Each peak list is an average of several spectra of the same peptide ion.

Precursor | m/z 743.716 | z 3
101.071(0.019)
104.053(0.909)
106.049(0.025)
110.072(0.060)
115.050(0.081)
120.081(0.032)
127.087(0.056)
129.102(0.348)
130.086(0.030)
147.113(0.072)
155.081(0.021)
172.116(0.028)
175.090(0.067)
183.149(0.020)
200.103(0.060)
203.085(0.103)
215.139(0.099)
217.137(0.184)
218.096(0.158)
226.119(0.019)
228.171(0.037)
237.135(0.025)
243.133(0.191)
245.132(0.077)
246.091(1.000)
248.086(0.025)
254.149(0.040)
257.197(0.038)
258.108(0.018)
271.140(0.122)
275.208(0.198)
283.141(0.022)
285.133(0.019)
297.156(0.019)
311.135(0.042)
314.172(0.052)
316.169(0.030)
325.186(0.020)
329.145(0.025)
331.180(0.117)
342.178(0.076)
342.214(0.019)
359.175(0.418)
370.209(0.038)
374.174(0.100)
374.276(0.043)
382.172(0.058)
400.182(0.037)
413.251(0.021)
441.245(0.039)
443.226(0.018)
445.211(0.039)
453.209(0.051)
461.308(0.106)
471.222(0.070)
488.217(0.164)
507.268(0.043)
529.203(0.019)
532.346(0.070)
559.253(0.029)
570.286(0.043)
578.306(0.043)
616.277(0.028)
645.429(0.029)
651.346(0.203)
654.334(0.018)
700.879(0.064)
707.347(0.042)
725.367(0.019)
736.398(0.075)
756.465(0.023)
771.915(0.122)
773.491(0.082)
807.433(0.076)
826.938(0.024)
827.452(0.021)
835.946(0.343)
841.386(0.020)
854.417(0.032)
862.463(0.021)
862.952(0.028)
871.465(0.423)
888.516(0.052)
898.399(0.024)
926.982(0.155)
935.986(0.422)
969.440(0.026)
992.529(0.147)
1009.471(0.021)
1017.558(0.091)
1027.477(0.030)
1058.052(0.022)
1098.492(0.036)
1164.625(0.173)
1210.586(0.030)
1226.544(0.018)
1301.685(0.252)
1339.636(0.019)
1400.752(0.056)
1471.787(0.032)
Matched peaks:
147.113: y1 +K
275.208: y2 +K
374.276: y3 +V
461.308: y4 +S
532.346: y5 +A
645.429: y6 +L
773.491: y7 +Q
888.516: y8 +D
1017.558: y9 +E
1164.625: y10 +F
1301.685: y11 +H
651.346: y11++
1400.752: y12 +V
700.879: y12++
1471.787: y13 +A
736.398: y13++
771.915: y14++ +A
807.433: y15++ +A
835.946: y16++ +G
871.465: y17++ +A
935.986: y18++ +E
992.529: y19++ +I
1058.052: y20++ +M
115.050: b1 +(+43.01)-A
246.091: b2 +M
359.175: b3 +I
488.217: b4 +E
559.253: b5 +A
616.277: b6 +G
129.102: y1-H2O
130.086: y1-NH3
257.197: y2-H2O
756.465: y7-NH3
826.938: y16-H2O++
862.463: y17-H2O++
862.952: y17-NH3++
926.982: y18-H2O++
218.096: a2
331.180: a3
200.103: int(AGA)
215.139: int(IE-CO)
217.137: int(MI-CO)
228.171: int(VK)
237.135: int(VH)
243.133: int(IE)
245.132: int(MI)
258.108: int(EAG)
271.140: int(AGAA)
285.133: int(HF)
314.172: int(IEA)
329.145: int(EAGA)
374.174: int(MIE)
445.211: int(MIEA)
529.203: int(HFED)
101.071: imm(Q)
104.053: imm(M)
110.072: imm(H)
120.081: imm(F)
827.452: y16-H2O++ iso1
Suggested sequence: (+43.01)-AMIEAGAAAVHFEDQLASVKK
How sure: 0.99
Species: Escherichia coli; Order not fixed by the main ion series: none

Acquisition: Derived from Escherichia coli. Fragmentation mode: HCD.